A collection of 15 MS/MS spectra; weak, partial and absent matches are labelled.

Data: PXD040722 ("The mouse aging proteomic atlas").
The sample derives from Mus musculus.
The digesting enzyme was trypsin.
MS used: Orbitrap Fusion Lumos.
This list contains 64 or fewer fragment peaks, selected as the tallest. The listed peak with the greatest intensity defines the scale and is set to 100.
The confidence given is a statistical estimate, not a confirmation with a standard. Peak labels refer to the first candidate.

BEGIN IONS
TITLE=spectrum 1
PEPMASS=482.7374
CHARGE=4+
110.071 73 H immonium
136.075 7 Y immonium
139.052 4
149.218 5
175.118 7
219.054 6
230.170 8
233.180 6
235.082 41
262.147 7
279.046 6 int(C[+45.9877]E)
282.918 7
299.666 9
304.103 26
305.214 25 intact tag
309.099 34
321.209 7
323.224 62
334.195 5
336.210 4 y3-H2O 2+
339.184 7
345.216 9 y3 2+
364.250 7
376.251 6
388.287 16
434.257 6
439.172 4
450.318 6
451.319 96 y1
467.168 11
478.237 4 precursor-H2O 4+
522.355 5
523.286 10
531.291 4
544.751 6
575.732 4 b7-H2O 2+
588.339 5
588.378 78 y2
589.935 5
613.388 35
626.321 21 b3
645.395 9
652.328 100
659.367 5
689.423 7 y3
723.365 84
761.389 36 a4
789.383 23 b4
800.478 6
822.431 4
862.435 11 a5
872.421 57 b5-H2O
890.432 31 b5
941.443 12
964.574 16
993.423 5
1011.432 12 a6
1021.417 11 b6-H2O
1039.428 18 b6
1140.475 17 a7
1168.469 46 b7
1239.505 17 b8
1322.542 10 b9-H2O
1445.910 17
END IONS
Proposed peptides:
  [+304.2071]-HN[-17.0265]SYTC[+45.9877]EATHK[+304.2071] - 40%
Precursor neutral mass: 1926.920 Da

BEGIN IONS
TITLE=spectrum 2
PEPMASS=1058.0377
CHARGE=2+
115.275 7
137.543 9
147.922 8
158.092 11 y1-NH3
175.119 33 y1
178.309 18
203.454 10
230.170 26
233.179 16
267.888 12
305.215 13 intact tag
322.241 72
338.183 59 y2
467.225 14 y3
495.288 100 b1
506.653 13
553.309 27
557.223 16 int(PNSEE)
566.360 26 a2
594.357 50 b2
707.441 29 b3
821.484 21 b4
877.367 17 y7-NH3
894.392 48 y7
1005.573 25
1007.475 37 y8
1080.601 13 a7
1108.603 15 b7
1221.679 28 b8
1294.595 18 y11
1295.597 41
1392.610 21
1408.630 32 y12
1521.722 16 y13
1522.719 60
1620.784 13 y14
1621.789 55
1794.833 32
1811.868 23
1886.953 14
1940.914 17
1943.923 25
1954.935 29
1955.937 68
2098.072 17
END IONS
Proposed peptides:
  (tmtpro)-W(kyn)VLNGTELPNSEEYR - 90%
Formula: C87[13C]7H144N22[15N]2O31; Bonds covered: 9 of 14; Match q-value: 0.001; Precursor neutral mass: 2114.061 Da; Stretches of unproven order: G5-E7, P9-E12

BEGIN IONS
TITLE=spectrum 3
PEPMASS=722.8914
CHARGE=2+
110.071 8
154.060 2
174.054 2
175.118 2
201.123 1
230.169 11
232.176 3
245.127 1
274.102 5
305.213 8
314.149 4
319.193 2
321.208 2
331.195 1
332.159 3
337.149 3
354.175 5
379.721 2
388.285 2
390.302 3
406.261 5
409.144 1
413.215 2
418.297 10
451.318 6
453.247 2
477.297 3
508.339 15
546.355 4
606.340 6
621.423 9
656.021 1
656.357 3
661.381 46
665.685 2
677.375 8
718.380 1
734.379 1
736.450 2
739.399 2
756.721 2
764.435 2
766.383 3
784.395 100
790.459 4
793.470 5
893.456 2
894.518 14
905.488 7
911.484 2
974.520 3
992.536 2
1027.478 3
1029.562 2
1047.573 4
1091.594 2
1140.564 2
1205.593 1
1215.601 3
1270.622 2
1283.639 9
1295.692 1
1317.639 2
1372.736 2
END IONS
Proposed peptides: none found
Precursor neutral mass: 1443.768 Da

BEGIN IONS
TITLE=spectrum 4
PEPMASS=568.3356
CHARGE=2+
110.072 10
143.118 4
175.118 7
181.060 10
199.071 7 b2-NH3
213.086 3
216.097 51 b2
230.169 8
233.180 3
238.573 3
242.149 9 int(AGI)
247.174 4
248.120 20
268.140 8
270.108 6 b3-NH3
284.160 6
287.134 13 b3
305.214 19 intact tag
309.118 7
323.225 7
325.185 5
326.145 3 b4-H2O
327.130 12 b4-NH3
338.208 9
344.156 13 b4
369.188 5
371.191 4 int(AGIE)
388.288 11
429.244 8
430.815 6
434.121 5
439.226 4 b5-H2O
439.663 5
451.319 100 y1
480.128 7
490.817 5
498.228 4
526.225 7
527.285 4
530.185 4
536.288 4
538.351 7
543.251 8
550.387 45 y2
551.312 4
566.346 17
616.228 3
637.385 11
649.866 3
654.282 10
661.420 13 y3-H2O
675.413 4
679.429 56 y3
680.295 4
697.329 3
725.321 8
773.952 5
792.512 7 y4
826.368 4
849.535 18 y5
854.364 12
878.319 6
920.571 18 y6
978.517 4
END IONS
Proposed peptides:
  SQAGIEVK(tmtpro) - 99%
Formula: C43[13C]7H87N11[15N]2O16; Bonds covered: 6 of 7; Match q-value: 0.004; Precursor neutral mass: 1134.657 Da; Stretches of unproven order: S1-Q2

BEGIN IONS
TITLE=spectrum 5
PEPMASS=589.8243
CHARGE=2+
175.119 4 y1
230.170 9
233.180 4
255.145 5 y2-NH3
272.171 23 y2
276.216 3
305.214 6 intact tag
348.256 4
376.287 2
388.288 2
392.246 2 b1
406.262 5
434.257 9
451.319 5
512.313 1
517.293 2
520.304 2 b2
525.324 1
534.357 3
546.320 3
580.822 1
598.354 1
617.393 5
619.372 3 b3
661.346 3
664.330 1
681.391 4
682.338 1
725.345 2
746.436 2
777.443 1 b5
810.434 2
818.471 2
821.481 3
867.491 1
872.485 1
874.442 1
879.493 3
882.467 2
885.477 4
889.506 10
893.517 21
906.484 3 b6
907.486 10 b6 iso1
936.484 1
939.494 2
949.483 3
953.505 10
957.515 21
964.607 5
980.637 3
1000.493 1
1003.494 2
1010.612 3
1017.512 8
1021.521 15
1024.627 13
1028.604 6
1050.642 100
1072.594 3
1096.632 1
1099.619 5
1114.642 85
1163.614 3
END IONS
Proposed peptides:
  (tmtpro)-SQVTGEPR via the M+1 peak - 75%
Precursor neutral mass: 1177.634 Da (M+1 peak)

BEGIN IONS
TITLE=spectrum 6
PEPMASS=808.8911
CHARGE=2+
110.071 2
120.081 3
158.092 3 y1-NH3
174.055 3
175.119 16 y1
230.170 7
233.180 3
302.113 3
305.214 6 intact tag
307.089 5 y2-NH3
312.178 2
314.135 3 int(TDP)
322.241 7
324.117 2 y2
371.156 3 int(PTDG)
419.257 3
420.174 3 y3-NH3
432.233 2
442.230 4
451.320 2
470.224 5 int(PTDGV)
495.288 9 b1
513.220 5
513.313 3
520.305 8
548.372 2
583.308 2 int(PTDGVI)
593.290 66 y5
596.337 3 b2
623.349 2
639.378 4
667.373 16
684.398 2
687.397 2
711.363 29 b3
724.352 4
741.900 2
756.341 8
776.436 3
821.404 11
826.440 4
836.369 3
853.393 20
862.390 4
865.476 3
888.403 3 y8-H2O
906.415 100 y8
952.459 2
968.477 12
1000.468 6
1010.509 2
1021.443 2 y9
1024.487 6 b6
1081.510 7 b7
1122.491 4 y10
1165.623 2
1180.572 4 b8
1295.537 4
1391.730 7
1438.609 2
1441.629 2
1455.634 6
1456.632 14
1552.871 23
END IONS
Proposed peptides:
  [+304.2071]-W[+3.9949]TDPTDGVIC[+45.9877]R - 40%
Precursor neutral mass: 1615.768 Da

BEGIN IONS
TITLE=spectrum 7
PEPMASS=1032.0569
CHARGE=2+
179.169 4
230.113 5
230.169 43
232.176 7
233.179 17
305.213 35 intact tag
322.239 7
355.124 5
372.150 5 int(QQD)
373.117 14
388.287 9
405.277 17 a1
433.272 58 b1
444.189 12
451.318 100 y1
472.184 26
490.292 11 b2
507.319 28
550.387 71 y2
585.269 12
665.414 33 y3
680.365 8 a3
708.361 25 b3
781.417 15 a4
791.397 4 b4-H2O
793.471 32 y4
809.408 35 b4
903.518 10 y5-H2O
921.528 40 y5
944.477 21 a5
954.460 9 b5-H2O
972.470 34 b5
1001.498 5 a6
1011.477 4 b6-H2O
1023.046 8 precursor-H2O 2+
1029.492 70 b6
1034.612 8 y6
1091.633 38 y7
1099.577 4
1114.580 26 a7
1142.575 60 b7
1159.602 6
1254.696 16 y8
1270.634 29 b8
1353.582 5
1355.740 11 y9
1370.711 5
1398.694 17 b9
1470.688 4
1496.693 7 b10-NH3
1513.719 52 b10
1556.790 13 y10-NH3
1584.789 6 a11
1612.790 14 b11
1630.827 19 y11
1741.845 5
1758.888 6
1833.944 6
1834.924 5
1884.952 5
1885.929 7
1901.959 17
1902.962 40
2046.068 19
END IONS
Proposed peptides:
  (tmtpro)-QGW(diox)TYGIQQDVK(tmtpro) - 90%
Formula: C80[13C]14H145N19[15N]4O28; Bonds covered: 11 of 11; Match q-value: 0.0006; Precursor neutral mass: 2062.099 Da; Stretches of unproven order: none

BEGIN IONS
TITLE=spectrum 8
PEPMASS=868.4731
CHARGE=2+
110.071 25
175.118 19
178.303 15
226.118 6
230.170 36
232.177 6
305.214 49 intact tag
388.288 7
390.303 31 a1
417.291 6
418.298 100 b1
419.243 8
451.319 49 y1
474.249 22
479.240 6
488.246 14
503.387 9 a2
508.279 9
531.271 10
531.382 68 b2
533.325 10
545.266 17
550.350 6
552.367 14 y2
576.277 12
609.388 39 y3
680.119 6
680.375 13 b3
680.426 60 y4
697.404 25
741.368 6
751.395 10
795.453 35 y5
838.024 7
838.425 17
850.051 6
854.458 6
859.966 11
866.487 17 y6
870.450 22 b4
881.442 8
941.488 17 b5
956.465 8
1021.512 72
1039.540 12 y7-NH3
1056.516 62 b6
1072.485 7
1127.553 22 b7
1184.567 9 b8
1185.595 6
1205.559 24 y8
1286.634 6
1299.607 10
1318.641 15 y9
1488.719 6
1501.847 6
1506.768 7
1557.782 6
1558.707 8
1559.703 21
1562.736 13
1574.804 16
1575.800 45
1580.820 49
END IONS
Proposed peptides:
  [+304.2071]-LLC[+45.9877]W[+3.9949]ADAGTK[+304.2071] - 40%
Precursor neutral mass: 1734.932 Da

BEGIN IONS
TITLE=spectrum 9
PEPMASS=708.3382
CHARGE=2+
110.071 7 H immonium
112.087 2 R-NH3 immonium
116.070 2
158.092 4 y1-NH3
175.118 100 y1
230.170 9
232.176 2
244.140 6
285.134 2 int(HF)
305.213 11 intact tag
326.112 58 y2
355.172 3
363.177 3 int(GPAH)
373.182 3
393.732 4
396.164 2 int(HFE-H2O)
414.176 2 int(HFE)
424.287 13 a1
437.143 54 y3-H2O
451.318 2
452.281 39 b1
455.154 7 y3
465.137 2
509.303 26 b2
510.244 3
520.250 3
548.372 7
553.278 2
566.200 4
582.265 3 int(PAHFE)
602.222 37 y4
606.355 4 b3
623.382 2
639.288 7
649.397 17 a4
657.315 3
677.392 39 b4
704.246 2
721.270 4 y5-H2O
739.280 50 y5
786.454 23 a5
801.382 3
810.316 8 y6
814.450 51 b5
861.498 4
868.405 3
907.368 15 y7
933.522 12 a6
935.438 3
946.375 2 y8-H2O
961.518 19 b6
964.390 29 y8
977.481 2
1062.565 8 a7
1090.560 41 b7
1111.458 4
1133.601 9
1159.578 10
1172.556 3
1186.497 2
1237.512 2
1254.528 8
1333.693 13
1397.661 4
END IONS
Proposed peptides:
  [+304.2071]-FGPAHFEC[+47.9847]R - 40%
Precursor neutral mass: 1414.662 Da

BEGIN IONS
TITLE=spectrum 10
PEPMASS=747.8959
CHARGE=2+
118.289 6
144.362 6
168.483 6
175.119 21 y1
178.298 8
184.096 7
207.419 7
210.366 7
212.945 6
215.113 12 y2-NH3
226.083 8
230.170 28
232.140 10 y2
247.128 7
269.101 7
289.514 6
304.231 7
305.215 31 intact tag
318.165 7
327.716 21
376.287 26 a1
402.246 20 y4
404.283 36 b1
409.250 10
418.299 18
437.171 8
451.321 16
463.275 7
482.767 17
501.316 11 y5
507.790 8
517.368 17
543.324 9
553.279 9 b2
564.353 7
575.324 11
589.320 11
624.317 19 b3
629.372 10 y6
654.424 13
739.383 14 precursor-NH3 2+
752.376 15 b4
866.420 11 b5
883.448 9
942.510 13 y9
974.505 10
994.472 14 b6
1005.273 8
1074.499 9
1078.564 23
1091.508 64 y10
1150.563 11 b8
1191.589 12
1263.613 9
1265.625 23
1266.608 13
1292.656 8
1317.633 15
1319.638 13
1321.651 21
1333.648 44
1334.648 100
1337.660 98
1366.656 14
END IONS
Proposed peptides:
  [+304.2071]-VC[+45.9877]AQNQVGIGR - 90%
Precursor neutral mass: 1493.777 Da

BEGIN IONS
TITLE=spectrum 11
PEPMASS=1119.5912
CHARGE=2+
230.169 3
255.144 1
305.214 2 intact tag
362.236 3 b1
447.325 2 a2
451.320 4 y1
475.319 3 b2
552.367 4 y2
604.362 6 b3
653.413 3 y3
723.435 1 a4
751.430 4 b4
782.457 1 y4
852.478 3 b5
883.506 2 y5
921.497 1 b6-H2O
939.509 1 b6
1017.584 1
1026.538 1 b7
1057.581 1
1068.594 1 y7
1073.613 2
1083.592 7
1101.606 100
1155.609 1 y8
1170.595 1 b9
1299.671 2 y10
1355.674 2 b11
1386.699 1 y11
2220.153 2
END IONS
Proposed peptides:
  (tmtpro)-GLEFTSSGSANTETTK(tmtpro) - 99%
Formula: C83[13C]14H158N20[15N]4O35; Bonds covered: 14 of 15; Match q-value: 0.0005; Precursor neutral mass: 2237.168 Da; Stretches of unproven order: A10-N11

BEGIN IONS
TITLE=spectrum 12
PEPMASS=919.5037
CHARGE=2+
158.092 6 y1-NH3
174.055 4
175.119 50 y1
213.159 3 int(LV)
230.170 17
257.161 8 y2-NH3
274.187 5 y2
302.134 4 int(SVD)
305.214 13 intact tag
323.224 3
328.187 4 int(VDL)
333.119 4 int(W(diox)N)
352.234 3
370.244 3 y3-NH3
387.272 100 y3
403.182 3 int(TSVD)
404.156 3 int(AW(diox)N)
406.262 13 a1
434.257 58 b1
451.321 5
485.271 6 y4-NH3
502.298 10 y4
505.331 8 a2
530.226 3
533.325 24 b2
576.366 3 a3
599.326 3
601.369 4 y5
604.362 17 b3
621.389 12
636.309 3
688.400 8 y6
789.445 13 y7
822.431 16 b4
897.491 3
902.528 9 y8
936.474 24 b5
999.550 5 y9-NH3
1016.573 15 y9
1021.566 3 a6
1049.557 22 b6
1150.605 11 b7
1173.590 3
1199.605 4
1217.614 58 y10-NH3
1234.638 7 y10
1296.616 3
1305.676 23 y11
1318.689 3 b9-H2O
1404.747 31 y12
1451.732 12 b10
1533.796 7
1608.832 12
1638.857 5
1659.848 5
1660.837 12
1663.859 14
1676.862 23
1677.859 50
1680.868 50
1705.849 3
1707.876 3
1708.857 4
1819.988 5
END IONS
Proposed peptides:
  (tmtpro)-EVAW(diox)NLTSVDLVR - 90%
Formula: C75[13C]7H133N19[15N]2O26; Bonds covered: 12 of 12; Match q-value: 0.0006; Precursor neutral mass: 1836.993 Da; Stretches of unproven order: none

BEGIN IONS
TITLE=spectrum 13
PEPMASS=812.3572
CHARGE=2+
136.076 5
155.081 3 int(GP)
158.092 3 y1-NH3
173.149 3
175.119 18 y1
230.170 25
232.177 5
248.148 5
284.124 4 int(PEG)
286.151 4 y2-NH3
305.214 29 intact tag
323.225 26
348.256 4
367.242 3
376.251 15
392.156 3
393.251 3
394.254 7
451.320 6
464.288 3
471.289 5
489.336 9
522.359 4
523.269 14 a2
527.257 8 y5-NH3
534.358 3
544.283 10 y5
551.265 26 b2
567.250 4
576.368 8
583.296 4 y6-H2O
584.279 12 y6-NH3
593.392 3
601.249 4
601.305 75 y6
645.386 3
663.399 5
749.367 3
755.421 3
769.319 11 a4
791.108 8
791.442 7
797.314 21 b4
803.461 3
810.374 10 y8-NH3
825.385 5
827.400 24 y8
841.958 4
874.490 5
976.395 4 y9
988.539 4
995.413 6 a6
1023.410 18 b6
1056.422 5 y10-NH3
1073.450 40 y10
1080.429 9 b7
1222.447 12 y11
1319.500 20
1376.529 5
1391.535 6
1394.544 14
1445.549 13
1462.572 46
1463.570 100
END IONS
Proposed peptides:
  [+304.2071]-PC[+45.9877]PC[+45.9877]PEGPGSQR - 90%
Precursor neutral mass: 1622.700 Da

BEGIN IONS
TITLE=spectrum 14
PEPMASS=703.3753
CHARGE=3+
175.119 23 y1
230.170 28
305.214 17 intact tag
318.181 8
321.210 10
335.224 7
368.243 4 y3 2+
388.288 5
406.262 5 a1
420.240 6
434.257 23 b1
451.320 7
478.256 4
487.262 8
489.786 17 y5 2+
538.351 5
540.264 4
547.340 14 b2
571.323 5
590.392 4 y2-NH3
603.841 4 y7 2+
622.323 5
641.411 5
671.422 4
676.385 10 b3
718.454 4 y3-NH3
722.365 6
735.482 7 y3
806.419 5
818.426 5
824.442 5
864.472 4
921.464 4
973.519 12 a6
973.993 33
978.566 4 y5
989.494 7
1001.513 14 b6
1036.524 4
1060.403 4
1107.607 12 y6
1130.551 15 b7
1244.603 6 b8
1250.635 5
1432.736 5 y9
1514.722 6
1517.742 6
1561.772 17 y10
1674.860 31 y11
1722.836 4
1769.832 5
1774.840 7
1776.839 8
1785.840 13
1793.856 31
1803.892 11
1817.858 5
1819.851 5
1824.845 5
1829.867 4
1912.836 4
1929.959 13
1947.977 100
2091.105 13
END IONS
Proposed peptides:
  (tmtpro)-ELEN(-nh3)EVENEQK(tmtpro)R - 75%
Precursor neutral mass: 2107.104 Da

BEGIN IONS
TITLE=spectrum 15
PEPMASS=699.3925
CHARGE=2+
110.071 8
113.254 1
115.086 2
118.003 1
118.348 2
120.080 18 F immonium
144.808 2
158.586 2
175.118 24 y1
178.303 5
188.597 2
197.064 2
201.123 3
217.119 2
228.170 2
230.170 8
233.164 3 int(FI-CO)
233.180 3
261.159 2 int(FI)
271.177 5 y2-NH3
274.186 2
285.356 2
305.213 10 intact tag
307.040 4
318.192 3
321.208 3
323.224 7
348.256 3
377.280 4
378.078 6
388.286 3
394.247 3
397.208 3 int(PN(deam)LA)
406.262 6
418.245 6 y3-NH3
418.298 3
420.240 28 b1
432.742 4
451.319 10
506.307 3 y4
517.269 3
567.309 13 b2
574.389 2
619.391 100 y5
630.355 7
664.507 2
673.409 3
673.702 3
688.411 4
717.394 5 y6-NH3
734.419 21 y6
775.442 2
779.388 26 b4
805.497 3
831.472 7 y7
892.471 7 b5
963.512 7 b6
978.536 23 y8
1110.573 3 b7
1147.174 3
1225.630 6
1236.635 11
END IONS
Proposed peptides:
  (tmtpro)-DFPN(deam)LAFIR - 99%
Formula: C60[13C]7H101N13[15N]2O17; Bonds covered: 8 of 8; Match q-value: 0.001; Precursor neutral mass: 1396.770 Da; Stretches of unproven order: none